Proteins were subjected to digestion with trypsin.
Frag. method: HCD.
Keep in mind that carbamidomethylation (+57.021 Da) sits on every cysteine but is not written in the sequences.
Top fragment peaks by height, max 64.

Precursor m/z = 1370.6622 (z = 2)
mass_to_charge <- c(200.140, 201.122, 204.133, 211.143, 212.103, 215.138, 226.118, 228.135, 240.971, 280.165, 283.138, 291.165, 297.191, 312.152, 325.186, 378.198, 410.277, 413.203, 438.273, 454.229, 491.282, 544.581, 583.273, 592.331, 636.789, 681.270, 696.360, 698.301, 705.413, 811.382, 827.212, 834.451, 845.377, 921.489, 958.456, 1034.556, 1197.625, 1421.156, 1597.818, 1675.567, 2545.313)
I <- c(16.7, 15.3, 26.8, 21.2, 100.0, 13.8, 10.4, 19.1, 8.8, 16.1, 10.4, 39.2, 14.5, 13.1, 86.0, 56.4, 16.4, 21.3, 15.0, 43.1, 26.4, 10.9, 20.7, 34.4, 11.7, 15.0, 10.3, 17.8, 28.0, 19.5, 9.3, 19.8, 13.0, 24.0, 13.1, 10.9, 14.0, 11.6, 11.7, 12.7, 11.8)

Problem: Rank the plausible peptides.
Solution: IPNLEEDFGQEAAEYLSELTLSSGK
P(correct): 0.99

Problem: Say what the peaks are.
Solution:
| m/z | ion |
|---|---|
| 200.140 | internal NL-CO |
| 201.122 | internal LS |
| 204.133 | y2 |
| 211.143 | b2 |
| 212.103 | internal PN |
| 215.138 | internal LT |
| 228.135 | internal NL |
| 291.165 | y3 |
| 297.191 | a3 |
| 325.186 | b3 |
| 378.198 | y4 |
| 410.277 | a4 |
| 438.273 | b4 |
| 454.229 | internal PNLE |
| 491.282 | y5 |
| 583.273 | internal PNLEE |
| 592.331 | y6 |
| 696.360 | b6 |
| 698.301 | internal PNLEED |
| 705.413 | y7 |
| 811.382 | b7 |
| 834.451 | y8 |
| 921.489 | y9 |
| 958.456 | b8 |
| 1034.556 | y10 |
| 1197.625 | y11 |
| 1597.818 | y15 |

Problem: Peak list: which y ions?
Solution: y2, y3, y4, y5, y6, y7, y8, y9, y10, y11 and y15.